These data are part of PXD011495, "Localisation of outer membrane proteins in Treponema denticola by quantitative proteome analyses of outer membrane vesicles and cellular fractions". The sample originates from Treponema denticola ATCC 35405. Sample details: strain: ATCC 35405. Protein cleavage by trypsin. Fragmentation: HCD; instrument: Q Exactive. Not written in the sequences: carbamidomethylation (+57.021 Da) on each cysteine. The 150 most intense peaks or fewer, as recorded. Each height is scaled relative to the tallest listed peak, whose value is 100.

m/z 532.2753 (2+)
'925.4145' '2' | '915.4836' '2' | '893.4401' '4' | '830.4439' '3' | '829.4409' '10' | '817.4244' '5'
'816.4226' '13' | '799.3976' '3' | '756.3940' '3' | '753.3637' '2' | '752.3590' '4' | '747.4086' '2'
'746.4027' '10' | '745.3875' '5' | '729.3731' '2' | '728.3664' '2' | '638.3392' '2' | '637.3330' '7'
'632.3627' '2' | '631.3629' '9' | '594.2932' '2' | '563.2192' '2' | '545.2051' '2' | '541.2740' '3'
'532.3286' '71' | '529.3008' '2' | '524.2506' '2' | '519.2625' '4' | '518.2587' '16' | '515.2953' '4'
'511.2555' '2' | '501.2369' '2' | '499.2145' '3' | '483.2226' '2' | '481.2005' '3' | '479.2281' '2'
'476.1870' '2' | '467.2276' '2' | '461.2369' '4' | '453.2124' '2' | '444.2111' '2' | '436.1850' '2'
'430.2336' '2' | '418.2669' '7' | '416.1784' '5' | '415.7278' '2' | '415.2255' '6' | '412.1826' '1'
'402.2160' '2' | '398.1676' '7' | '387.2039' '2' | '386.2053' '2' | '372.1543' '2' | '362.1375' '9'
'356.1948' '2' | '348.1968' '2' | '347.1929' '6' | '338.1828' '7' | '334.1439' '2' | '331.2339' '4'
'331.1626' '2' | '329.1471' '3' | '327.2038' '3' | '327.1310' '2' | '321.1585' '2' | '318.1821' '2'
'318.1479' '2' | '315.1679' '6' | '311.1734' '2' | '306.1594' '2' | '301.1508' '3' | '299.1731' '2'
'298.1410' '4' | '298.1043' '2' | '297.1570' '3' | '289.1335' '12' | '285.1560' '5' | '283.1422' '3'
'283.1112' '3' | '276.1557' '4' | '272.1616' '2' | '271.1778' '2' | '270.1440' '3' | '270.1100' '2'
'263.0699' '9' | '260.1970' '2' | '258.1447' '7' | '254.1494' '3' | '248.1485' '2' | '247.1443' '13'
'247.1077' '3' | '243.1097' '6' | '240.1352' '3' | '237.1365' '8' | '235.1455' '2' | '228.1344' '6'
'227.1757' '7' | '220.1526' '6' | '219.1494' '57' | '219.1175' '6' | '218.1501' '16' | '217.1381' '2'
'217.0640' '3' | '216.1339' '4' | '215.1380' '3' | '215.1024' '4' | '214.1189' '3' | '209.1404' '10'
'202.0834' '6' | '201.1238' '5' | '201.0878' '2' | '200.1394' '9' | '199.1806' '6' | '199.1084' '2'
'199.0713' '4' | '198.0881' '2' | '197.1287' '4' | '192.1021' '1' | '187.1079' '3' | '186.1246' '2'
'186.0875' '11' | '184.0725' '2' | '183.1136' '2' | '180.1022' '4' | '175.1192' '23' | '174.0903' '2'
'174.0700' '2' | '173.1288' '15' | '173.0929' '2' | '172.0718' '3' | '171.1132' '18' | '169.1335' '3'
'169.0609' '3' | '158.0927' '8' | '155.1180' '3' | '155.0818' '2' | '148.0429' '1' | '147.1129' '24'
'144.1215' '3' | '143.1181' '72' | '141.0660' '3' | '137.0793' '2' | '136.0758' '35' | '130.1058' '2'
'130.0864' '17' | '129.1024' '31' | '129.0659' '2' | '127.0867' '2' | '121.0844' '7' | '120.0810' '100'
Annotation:
y1	147.1129
y2	218.1501
y3	331.2339
y4	418.2669
y7	746.4027
y8	893.4401
b2	171.1132
b3	318.1479
y1-H2O	129.1024
y1-NH3	130.0864
y2-H2O	200.1394
y2-NH3	201.1238
y5-NH3++	258.1447
y8-CH4SO	829.4409
b3-CH4SO	254.1494
a2	143.1181
int SIA	272.1616
int VNS-H2O	283.1422
int NSI-H2O	297.1570
int VNS	301.1508
int NSI	315.1679
int DVN	329.1471
int M[Oxidation]DV	362.1375
int NSIA	386.2053
int DVNS	416.1784
y1-H2O isotope	130.1058
a2 isotope	144.1215
y7 isotope	747.4086
y8-CH4SO isotope	830.4439
Proposed sequence: GIM[Oxidation]DVNSIAK (high)
Share of listed intensity explained: 29%; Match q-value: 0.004; From protein: Citrate lyase, beta subunit (citE, Q73M77); Position in protein: 131-140; Neutral mass: 1062.536 Da; Order taken from the database: G1-I2, D4-N6